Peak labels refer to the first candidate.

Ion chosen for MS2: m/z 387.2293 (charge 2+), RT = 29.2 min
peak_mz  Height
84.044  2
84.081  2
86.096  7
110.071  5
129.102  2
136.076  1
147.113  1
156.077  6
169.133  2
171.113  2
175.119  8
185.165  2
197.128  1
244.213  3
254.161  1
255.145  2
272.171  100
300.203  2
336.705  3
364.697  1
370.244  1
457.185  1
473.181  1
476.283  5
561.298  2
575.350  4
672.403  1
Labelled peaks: 175.119 -> y1, 476.283 -> y4, 575.350 -> y5, 672.403 -> y6, 336.705 -> y6++, 171.113 -> a2, 86.096 -> L/I immonium
Proposed peptide: TPVSTLR, 0.99
Modified residues: none; Formula: C33H60N10O11; Calculated mass: 772.4443 Da; Precursor mass error: -0.3 ppm; Cleavages seen: 4 of 6; Observed mass: 772.444 Da; Stretches of unproven order: S4-L6

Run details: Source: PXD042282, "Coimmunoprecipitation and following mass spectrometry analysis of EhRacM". Sample source (organism): Entamoeba histolytica HM-1:IMSS. DSP crosslinking, anti-HA agarose immunoprecipitation, HA-peptide elution; SP3 cleanup, reduction/alkylation, on-bead trypsin digestion; nanoLC C18 reverse-phase, Orbitrap Fusion Lumos DDA with HCD; Mascot/Scaffold search. Sample details: strain: HM-1:IMSS; material: trophozoites; genotype: HA-EhRacM overexpression; treatment: DSP crosslinking; medium: BIS medium; extract: anti-HA co-immunoprecipitation eluate. Cleavage enzyme: trypsin. Instrument | Orbitrap Fusion Lumos.